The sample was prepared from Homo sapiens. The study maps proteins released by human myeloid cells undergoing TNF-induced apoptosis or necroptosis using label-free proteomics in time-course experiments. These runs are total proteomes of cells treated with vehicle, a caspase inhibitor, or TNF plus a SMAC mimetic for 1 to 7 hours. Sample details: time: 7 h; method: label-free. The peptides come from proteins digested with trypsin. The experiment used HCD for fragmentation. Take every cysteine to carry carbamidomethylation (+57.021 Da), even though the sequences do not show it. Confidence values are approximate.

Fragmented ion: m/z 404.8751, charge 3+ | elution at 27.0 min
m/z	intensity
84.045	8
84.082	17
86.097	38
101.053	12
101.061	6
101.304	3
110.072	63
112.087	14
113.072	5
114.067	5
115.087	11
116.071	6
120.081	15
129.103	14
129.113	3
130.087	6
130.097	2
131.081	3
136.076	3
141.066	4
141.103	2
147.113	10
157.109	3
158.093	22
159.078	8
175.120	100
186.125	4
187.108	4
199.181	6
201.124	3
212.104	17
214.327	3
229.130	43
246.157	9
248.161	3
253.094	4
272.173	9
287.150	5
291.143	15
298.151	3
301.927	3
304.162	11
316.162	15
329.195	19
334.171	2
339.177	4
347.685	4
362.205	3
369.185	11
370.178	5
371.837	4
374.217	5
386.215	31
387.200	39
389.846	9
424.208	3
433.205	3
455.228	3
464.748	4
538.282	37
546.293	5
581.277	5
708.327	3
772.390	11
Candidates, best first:
* HFRPELEER, 99%
Molecular formula: C53H81N17O16
Precursor error: -1.0 ppm
Observed mass: 1211.603 Da
Order not shown by the fragments: H1-F2
Interpreted peaks:
mz,ion
175.120,y1+
304.162,y2+
433.205,y3+
546.293,y4+
772.390,y6+
464.748,y7++
538.282,b4+
334.171,b5++
455.228,b7++
157.109,y1-H2O+
158.093,y1-NH3+
424.208,b3-NH3+
84.045,imm. E-H2O
86.097,imm. L/I
110.072,imm. H
112.087,imm. R-NH3
120.081,imm. F
129.113,imm. R